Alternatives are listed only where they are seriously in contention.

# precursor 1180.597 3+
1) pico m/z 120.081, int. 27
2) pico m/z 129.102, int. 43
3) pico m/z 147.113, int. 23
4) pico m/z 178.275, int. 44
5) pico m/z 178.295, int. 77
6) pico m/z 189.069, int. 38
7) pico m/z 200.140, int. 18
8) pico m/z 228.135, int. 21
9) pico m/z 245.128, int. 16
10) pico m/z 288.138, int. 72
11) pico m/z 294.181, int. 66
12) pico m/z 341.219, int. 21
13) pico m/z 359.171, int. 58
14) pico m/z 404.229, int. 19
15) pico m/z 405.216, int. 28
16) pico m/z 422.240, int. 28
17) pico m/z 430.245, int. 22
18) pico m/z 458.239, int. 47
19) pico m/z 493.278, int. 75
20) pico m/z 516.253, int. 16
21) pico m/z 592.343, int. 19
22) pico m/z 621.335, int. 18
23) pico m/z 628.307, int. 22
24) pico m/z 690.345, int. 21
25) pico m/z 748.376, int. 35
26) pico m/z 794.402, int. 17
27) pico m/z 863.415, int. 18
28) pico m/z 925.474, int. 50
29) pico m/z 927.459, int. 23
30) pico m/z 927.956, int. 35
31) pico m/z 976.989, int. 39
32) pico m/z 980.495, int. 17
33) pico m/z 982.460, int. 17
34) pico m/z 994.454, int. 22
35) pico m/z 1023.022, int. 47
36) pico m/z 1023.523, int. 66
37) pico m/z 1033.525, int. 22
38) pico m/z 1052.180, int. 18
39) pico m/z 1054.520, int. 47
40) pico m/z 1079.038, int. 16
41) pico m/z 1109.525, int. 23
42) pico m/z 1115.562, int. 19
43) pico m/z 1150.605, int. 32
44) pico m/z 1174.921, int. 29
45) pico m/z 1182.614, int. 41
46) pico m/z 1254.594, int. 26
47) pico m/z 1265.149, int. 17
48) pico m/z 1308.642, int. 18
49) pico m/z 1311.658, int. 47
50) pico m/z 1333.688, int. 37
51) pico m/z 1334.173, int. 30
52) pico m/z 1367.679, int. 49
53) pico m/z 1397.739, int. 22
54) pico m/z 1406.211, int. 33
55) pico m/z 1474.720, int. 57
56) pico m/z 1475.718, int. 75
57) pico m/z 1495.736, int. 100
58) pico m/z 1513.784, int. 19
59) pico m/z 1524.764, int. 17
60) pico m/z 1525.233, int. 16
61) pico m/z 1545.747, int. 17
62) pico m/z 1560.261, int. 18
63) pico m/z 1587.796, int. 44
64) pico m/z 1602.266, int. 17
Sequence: MGVVEC[+57.0215]AKHELLQPFNVLYEKEGEFVAQFK 99%
Modified residues: carbamidomethylation on C6; Molecular formula: C162H247N39O46S2; Theoretical neutral mass: 3538.7629 Da; Explained intensity: 69%; Cleavages seen: 18 of 29; Protein match: Proliferation-associated protein 2G4 (Pa2g4, P50580); Residues: 291-320; Neutral mass: 3538.769 Da; Residues whose order the peaks leave open: M1-G2, V4-E5, C6-L11, P14-N16, G23-F25
Interpreted peaks:
- b13, 1495.736
- y4, 493.278
- y12 iso1, 1475.718
- b3, 288.138
- y17^2 iso1, 1023.523
- y2, 294.181
- internal-PFN, 359.171
- y12, 1474.720
- y8, 925.474
- b12, 1367.679
- y9, 1054.520
- internal-PFNV, 458.239
- y11, 1311.658
- y17^2, 1023.022
- y13, 1587.796
- y1-H2O, 129.102
- y10, 1182.614
- b17^2, 976.989
- b2, 189.069
- b13^2, 748.376
- b16^2 iso1, 927.956
- prec-NH3^3, 1174.921
- y3-NH3, 405.216
- y3, 422.240
- immonium F, 120.081
- b11, 1254.594
- y1, 147.113
- b16^2, 927.459
- b9-H2O, 994.454
- b18^2, 1033.525
- y3-H2O, 404.229
- y5, 592.343
- internal-AK, 200.140
- y13^2, 794.402
- internal-PF, 245.128
- b5, 516.253

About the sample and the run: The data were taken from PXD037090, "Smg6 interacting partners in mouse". Sample: Mus musculus. Experimental condition: material: chromatoid body from testis; genotype: control (Smg6 floxed, Ngn3-Cre negative); extract: DDX4 immunoprecipitation (chromatoid body isolation). Digestion was done with trypsin. MS/MS on LTQ Orbitrap Elite, fragmentation by HCD.